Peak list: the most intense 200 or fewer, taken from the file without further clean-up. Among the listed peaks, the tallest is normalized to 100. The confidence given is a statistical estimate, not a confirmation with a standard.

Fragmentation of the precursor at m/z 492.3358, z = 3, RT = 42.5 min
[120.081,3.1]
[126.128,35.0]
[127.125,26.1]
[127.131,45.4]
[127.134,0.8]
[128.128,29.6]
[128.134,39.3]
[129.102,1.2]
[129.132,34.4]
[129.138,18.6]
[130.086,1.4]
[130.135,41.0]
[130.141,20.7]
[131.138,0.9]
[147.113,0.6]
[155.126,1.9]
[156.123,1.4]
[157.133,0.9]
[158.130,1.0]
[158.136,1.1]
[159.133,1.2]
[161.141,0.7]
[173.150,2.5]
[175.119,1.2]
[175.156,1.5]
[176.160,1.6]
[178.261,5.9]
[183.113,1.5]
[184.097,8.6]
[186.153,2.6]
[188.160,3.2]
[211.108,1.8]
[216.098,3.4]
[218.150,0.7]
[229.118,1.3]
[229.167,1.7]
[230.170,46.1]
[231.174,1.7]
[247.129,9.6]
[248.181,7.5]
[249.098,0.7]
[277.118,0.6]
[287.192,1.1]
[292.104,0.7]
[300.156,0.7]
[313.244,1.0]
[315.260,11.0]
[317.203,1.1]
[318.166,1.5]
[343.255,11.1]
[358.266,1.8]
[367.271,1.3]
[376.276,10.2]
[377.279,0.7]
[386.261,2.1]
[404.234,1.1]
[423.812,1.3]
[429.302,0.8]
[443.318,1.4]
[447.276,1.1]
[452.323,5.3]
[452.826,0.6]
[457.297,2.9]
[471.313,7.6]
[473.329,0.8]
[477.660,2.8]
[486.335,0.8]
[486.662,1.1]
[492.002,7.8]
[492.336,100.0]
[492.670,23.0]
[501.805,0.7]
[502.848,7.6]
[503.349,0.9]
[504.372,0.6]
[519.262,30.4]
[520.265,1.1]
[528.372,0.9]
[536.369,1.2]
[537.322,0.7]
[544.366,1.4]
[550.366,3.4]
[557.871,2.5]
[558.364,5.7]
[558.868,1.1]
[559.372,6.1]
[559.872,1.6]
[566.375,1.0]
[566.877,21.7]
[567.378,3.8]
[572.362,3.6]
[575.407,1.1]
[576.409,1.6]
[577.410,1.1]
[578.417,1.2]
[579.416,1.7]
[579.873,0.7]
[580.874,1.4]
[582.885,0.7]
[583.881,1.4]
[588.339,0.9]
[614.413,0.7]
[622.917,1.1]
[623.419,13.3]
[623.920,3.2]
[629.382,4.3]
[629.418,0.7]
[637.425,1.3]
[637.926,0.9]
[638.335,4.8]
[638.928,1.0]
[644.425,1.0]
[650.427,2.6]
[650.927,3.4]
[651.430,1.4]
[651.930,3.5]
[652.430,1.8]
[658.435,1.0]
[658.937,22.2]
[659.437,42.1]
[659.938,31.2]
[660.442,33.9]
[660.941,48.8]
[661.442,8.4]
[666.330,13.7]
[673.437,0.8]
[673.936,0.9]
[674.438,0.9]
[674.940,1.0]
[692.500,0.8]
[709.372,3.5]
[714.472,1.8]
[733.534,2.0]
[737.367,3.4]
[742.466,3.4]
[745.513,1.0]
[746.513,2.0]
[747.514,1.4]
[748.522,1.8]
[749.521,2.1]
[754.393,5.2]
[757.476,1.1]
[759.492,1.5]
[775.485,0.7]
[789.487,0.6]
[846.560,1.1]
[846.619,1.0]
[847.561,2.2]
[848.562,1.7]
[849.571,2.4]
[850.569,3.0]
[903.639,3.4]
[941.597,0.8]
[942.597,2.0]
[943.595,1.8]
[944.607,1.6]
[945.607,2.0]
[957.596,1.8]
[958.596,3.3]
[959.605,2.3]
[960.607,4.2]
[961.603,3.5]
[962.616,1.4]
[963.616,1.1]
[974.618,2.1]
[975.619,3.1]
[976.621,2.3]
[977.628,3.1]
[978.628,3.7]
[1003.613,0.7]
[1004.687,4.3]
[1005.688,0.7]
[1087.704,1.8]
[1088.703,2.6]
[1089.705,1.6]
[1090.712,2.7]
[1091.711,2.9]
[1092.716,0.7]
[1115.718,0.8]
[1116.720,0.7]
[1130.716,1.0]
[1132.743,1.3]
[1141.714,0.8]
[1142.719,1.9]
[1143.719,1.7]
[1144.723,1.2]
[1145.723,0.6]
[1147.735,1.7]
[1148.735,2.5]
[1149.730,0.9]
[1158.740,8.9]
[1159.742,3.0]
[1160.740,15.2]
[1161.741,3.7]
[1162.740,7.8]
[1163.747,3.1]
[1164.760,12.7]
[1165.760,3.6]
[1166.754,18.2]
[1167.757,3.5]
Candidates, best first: {"[+229.1629]-IQTGLK[+229.1629]K[+229.1629]": "99%"}
Molecular formula: C59[13C]12H126N13[15N]3O16; Matched intensity: 51%; Bond coverage: 6 of 6; Measured neutral mass: 1473.986 Da
Fragment assignments: 376.276 is y1 | 733.534 is y2 | 367.271 is y2++ | 846.619 is y3 | 423.812 is y3++ | 903.639 is y4 | 452.323 is y4++ | 1004.687 is y5 | 502.848 is y5++ | 1132.743 is y6 | 566.877 is y6++ | 343.255 is b1 | 471.313 is b2 | 572.362 is b3 | 629.382 is b4 | 742.466 is b5 | 550.366 is b6++ | 358.266 is y1-H2O | 1115.718 is y6-NH3 | 557.871 is y6-H2O++ | 558.364 is y6-NH3++ | 315.260 is a1 | 443.318 is a2 | 544.366 is a3 | 714.472 is a5 | 486.335 is precursor-H2O+++ | 486.662 is precursor-NH3+++ | 492.336 is precursor+++ | 230.170 is tag ion | 126.128 is tag reporter | 127.125 is tag reporter | 127.131 is tag reporter | 127.134 is tag reporter | 128.128 is tag reporter | 128.134 is tag reporter | 129.132 is tag reporter | 129.138 is tag reporter | 130.135 is tag reporter | 130.141 is tag reporter | 131.138 is tag reporter | 231.174 is tag ion M+1 | 377.279 is y1 M+1 | 452.826 is y4++ M+1 | 492.670 is precursor+++ M+1 | 503.349 is y5++ M+1 | 558.868 is y6-NH3++ M+1 | 567.378 is y6++ M+1 | 1005.688 is y5 M+1 | 1116.720 is y6-NH3 M+1

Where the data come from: Sample origin: Cricetulus griseus. Recorded for this sample: tmt channels: CHO-K1-IgG cells, CHL-YN-IgG cells, lung tissue (triplicates); fraction: 23. Protease: trypsin. The instrument in this experiment was Orbitrap Fusion Lumos; ions were fragmented by HCD.